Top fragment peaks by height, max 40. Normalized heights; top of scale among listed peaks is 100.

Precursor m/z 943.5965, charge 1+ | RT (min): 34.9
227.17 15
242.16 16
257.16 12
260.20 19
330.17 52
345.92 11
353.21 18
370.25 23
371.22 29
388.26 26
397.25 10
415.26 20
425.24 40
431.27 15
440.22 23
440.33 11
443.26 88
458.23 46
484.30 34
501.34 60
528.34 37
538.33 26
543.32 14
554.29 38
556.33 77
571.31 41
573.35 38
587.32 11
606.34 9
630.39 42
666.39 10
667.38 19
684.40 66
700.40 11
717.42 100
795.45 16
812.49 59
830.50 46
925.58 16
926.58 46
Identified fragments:
260.20 y2 +KL
388.26 y3 +Q
501.34 y4 +L
630.39 y5 +E
717.42 y6 +S
830.50 y7 +I
227.17 b2 +LI
443.26 b4 +SE
556.33 b5 +L
684.40 b6 +Q
812.49 b7 +K
370.25 y3-18
700.40 y6-17
425.24 b4-18
538.33 b5-18
666.39 b6-18
667.38 b6-17
795.45 b7-17
415.26 a4
528.34 a5
925.58 precursor-18
926.58 precursor-17
257.16 int. QK
330.17 int. ISE
458.23 int. SELQ
First choice: LISELQKL
Confidence in the match: confident
Modified residues: none | Elemental formula: C43H78N10O13 | Error: +15.1 ppm | Intensity explained: 75% | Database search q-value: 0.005 | Precursor neutral mass: 942.589 Da | Residues the ladder does not order: none

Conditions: The biological source of the sample is Homo sapiens. Recorded for this sample: material: pancreatic islets; clinical group: non-diabetic donor; treatment: none (untreated); extract: HLA class I-bound peptides (W6/32 immunoprecipitation). Sample preparation did not include digestion with a protease. Analysis was carried out on timsTOF SCP.